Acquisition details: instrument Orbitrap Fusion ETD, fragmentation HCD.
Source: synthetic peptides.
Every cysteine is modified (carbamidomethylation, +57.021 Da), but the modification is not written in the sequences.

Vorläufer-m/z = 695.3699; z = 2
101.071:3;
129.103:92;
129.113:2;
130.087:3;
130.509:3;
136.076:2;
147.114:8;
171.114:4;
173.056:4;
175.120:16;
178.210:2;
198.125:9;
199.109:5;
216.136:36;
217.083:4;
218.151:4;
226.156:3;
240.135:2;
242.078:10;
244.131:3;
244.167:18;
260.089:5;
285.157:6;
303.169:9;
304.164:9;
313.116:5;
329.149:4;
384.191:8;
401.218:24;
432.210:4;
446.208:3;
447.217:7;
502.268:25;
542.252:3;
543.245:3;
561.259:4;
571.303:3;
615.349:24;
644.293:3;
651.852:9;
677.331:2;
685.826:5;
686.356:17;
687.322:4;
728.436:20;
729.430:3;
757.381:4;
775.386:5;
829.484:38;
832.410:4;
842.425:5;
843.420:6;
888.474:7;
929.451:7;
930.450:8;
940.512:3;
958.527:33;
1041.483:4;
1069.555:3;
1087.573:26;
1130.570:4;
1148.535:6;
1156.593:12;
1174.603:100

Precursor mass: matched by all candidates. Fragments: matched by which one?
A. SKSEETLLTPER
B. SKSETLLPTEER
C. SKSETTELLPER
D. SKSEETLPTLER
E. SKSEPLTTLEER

SKSEETLLTPER, labeled A.

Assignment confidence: confident, 99%
Fragment annotation:
immonium R	129.113
y1	175.120
b2-H2O	198.125
b2-NH3	199.109
b2	216.136
int. SE	217.083
b3-H2O	285.157
b3	303.169
y2	304.164
y3-NH3	384.191
y3	401.218
b4	432.210
y4	502.268
b5-H2O	543.245
b5	561.259
y5	615.349
b6-H2O	644.293
y11++	651.852
y6	728.436
y6 M+1	729.430
b7-H2O	757.381
b7	775.386
y7	829.484
b8	888.474
y8-H2O	940.512
y8	958.527
b10-NH3	1069.555
y9	1087.573
y10-H2O	1156.593
y10	1174.603